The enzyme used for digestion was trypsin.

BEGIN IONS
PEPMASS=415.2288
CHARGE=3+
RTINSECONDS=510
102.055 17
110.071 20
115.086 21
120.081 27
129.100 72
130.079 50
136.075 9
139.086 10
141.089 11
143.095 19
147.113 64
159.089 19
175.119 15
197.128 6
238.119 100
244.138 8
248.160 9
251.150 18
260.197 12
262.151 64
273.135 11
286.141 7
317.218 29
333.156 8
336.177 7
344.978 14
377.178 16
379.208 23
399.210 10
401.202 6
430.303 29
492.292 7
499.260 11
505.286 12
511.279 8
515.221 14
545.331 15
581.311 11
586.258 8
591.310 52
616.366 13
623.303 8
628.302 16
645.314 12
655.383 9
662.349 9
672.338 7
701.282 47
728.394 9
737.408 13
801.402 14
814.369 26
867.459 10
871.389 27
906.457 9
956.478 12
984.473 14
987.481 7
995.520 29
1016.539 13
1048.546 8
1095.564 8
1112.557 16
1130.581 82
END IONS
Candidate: LNREN[Deamidated]ADIGLK 0.60; or LN[Deamidated]RENADIGLK 0.30
The peaks do not settle the modification site.
Annotated peaks, assuming the first:
102.055	imm E
147.113	y1
260.197	y2
286.141	internal DIG
317.218	y3
430.303	y4
515.221	internal NREN[Deamidated]
545.331	y5
616.366	y6
628.302	b5
814.369	b7
956.478	a9
984.473	b9
1016.539	y9
1130.581	y10